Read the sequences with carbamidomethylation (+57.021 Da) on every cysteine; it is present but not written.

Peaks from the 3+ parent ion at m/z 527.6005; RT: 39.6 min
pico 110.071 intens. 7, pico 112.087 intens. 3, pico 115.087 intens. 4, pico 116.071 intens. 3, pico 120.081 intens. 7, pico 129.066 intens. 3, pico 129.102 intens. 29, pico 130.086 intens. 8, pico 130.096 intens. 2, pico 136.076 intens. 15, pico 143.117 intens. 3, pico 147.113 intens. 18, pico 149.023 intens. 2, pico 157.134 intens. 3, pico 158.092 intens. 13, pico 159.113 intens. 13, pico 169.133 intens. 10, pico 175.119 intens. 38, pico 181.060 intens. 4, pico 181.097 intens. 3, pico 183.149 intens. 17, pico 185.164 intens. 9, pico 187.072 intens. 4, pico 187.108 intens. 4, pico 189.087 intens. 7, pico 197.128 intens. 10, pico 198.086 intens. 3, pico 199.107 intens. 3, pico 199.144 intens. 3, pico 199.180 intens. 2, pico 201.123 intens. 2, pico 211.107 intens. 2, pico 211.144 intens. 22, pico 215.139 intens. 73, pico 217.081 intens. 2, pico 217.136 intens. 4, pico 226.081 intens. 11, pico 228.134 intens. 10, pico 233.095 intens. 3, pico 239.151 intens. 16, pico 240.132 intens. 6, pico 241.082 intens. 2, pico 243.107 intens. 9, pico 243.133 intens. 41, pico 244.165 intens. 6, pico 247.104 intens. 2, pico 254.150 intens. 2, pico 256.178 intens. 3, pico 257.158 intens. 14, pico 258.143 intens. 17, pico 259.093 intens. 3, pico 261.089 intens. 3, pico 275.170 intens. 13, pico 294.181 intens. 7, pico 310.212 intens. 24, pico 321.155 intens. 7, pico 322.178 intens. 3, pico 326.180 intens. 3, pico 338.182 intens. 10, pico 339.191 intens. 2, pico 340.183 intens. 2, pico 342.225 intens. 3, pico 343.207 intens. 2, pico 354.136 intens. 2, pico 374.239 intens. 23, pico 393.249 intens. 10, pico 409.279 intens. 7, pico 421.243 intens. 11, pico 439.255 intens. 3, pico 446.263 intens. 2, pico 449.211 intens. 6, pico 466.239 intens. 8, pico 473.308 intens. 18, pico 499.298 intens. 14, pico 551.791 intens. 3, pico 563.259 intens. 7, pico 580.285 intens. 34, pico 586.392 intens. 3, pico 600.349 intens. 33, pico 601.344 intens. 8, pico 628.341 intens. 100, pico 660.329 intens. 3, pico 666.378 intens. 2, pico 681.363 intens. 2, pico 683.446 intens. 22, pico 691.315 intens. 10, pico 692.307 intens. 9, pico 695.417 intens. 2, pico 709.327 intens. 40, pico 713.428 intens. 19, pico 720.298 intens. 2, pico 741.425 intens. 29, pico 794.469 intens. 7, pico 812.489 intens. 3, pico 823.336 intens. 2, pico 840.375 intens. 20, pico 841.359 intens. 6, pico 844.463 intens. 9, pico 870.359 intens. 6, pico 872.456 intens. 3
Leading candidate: VRSVGELMENQYR
Reliability: 99%
Mods: none; Chemical formula: C66H109N21O22S; Intensity explained: 42%; Cleavages seen: 10 of 12; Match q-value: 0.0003; Residues whose order the peaks leave open: V1-R2, V4-G5
Fragment matches:
* 112.087 = immonium R-NH3
* 120.081 = b2-NH3^2
* 136.076 = immonium Y
* 158.092 = y1-NH3
* 175.119 = y1
* 239.151 = b2-NH3
* 256.178 = b2
* 321.155 = y2-NH3
* 326.180 = b3-NH3
* 338.182 = y2
* 343.207 = b3
* 449.211 = y3-NH3
* 466.239 = y3
* 499.298 = b5
* 563.259 = y4-NH3
* 580.285 = y4
* 600.349 = a6
* 628.341 = b6
* 691.315 = y5-H2O
* 692.307 = y5-NH3
* 709.327 = y5
* 713.428 = a7
* 741.425 = b7
* 823.336 = y6-NH3
* 840.375 = y6
* 872.456 = b8

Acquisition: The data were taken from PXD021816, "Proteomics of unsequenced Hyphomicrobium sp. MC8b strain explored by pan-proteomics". Organism(s): Hyphomicrobium sp. MC8b. Experimental condition: strain: MC8b; material: cells; medium: mineral minimal medium; time: exponential phase; genome: PRJEB40967. Proteolytic enzyme: trypsin. Mass spectrometer: Q Exactive HF.